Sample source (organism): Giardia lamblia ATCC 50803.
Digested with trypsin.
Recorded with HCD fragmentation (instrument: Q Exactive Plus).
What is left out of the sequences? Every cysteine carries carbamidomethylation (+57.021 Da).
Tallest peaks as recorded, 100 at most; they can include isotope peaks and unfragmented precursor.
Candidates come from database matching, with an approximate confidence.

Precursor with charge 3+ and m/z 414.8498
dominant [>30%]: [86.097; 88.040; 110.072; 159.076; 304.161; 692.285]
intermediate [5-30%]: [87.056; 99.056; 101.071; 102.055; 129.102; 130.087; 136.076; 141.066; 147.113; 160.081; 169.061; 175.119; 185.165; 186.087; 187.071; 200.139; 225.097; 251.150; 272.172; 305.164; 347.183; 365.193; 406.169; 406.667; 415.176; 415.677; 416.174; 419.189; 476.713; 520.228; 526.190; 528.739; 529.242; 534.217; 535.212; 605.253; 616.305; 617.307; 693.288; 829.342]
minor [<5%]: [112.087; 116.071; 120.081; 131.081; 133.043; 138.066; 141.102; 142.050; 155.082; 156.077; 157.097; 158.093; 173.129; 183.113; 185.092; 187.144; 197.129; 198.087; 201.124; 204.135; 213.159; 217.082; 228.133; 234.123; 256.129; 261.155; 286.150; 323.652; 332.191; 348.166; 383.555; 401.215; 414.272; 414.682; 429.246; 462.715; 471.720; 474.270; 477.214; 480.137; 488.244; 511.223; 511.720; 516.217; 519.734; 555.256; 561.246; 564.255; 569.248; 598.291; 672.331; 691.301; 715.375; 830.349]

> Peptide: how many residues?
Residue count: 11.

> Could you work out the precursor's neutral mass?
Evaluating 3 × (m/z − 1.00728) gives 1241.528 Da.

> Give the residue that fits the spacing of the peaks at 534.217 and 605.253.
The spacing comes out at 71.036. That corresponds to alanine (A), residue mass 71.037.

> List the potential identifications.
1) DANLHSAN(deam)DER (0.99)

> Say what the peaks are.
175.119 = y_1, 304.161 = y_2, 419.189 = y_3, 534.217 = y_4, 605.253 = y_5, 692.285 = y_6, 829.342 = y_7, 471.720 = y_8^2+, 528.739 = y_9^2+, 564.255 = y_10^2+, 187.071 = b_2, 158.093 = y_1-NH3, 286.150 = y_2-H2O, 406.169 = y_7-H2O^2+, 462.715 = y_8-H2O^2+, 519.734 = y_9-H2O^2+, 520.228 = y_9-NH3^2+, 555.256 = y_10-H2O^2+, 169.061 = b_2-H2O, 88.040 = a_1, 159.076 = a_2, 186.087 = int. AN, 200.139 = int. NL-CO, 225.097 = int. HS, 228.133 = int. NL, 251.150 = int. LH, 365.193 = int. NLH, 86.097 = imm(L/I), 87.056 = imm(N), 102.055 = imm(E), 110.072 = imm(H), 112.087 = imm(R-NH3), 160.081 = a_2 isotope, 305.164 = y_2 isotope, 529.242 = y_9^2+ isotope, 693.288 = y_6 isotope, 830.349 = y_7 isotope

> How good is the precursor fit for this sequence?
Against the calculated m/z of 414.8497, the error is +0.3 ppm.

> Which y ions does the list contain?
y1, y2, y3, y4, y5, y6, y7, y8, y9 and y10.

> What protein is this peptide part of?
Axoneme-associated protein GASP-180 (GL50803_0061565, A0A644EY22, Giardia intestinalis), residues 1547 to 1557; it is shared, with other genes numbering 1.

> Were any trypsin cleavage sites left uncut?
Count: 0.